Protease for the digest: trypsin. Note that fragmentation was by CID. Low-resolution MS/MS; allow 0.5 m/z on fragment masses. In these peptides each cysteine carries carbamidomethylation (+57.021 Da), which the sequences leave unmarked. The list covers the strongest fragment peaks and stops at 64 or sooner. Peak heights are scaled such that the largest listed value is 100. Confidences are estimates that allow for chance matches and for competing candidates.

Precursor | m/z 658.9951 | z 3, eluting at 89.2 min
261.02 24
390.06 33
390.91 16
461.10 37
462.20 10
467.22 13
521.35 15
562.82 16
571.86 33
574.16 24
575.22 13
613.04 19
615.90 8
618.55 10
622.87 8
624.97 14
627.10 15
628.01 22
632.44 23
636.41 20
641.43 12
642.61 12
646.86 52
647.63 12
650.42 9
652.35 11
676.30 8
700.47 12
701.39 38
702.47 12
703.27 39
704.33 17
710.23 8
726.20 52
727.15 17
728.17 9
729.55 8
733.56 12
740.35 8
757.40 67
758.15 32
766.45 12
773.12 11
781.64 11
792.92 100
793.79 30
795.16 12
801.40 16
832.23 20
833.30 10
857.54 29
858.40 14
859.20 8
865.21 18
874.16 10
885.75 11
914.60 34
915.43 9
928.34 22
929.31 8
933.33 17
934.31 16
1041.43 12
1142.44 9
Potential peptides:
1. NLQQEISDLTEQ[Deamidated]IAEGGK picked at isotope +1	very likely
Mods: deamidation on Q12
Formula: C82H136N22O34
Order taken from the database: N1-I6, S7-D8
Explained peaks: y3+ 261.02; y4+ 390.06; y5+ 461.10; y5+ M+1 462.20; y9++ 467.22; b9++ 521.35; b10-H2O++ 562.82; b10++ 571.86; y6+ 574.16; y12++ 624.97; b11++ 636.41; y7+ 703.27; y7+ M+1 704.33; b6+ 726.20; b6+ M+1 727.15; b13++ 757.40; b14++ 792.92; y8+ 832.23; y8+ M+1 833.30; b15++ 857.54; b16++ 885.75; b17++ 914.60; b8+ 928.34; b8+ M+1 929.31; y9+ 933.33; b9+ 1041.43; b10+ 1142.44